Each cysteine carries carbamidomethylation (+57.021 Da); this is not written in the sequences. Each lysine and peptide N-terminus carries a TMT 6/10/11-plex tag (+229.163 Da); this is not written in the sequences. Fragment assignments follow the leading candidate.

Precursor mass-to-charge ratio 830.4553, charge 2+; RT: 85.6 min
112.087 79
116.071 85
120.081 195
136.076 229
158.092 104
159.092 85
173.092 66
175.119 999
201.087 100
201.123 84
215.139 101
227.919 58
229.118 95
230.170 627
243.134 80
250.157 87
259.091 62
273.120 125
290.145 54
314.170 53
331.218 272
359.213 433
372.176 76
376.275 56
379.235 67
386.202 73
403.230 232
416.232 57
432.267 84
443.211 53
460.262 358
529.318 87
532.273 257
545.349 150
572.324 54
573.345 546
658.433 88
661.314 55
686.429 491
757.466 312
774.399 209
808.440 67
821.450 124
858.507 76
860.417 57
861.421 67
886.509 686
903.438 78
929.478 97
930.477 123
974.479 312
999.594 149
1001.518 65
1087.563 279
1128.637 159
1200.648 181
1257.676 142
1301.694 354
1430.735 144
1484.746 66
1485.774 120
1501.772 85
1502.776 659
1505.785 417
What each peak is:
175.119  y1 +R
290.145  y2 +D
403.230  y3 +L
532.273  y4 +E
661.314  y5 +E
774.399  y6 +I
903.438  y7 +E
974.479  y8 +A
1087.563  y9 +I
1200.648  y10 +L
1301.694  y11 +T
359.213  b1 +E
460.262  b2 +T
573.345  b3 +L
686.429  b4 +I
757.466  b5 +A
886.509  b6 +E
999.594  b7 +I
1128.637  b8 +E
1257.676  b9 +E
158.092  y1-NH3
273.120  y2-NH3
386.202  y3-NH3
331.218  a1
432.267  a2
545.349  a3
658.433  a4
821.450  p-H2O++
173.092  int AE-CO
201.087  int AE
201.123  int LD-CO
215.139  int TL
229.118  int LD
243.134  int EI
259.091  int EE
314.170  int IAE
372.176  int EIE
443.211  int AEIE
112.087  Imm-R-NH3
230.170  intact tag
Best candidate: ETLIAEIEELDR - firm
Calculated monoisotopic mass: 1658.8930 Da | Mass error: +1.9 ppm | Share of listed intensity explained: 74% | Bonds covered: 11 of 11 | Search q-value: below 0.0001 | Taxon: Homo sapiens | Observed mass: 1658.896 Da | Stretches of unproven order: none

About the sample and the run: Taxonomy: Homo sapiens. The protease used was trypsin. The technique used to fragment the peptides was HCD.